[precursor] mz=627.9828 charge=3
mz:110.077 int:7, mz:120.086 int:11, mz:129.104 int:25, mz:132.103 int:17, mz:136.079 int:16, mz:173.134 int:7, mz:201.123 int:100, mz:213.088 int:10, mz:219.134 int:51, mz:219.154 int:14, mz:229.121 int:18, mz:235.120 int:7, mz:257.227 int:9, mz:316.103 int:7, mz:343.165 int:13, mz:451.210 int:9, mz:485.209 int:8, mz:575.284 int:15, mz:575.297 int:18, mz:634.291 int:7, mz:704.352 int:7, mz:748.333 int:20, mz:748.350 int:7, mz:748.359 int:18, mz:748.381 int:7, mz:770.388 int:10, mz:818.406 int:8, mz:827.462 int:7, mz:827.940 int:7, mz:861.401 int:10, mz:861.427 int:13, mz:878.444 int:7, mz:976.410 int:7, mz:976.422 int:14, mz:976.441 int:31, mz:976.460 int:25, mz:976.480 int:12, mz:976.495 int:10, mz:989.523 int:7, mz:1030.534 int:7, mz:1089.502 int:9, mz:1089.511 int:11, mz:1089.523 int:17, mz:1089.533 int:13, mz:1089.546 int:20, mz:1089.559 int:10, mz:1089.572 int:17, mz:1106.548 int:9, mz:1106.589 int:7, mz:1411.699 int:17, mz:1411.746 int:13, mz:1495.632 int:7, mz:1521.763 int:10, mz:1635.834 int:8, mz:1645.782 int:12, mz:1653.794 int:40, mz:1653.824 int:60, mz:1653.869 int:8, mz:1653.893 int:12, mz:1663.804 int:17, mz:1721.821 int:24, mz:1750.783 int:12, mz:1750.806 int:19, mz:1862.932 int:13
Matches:
- DLNQYRADIKEM[+15.9949]GLSL [confident, 99%]
PTMs: oxidation on M12
Formula: C80H132N22O28S
Theoretical neutral mass: 1880.9302 Da
Error: -1.9 ppm
Backbone bonds with an ion: 9 of 15
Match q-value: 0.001
Species: Homo sapiens
Order not fixed by the main ion series: D1-L2, R6-A7, K10-L14
Ions assigned:
| m/z | ion |
|---|---|
| 132.10 | y1+ |
| 219.13 | y2+ |
| 1411.75 | y12+ |
| 770.39 | y13++ |
| 1653.82 | y14+ |
| 229.12 | b2+ |
| 343.17 | b3+ |
| 634.29 | b5+ |
| 861.43 | b7+ |
| 976.44 | b8+ |
| 1089.53 | b9+ |
| 1663.80 | b14+ |
| 1750.81 | b15+ |
| 1521.76 | y13-H2O+ |
| 1635.83 | y14-H2O+ |
| 818.41 | y14-H2O++ |
| 1645.78 | b14-H2O+ |
| 201.12 | a2+ |

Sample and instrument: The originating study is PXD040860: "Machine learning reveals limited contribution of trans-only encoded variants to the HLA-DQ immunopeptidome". The sample was taken from Homo sapiens. Sample conditions: run type: fraction series; strain: IHW09072; material: HLA-homozygous B lymphoblastoid cells; medium: RPMI with 15% fetal bovine serum and sodium pyruvate; extract: HLA-DQ-bound peptides (SPVL3 antibody affinity eluate); fraction: RP-HPLC fraction 24. These are peptides measured without any protease digest. Instrument for these spectra: TripleTOF 5600.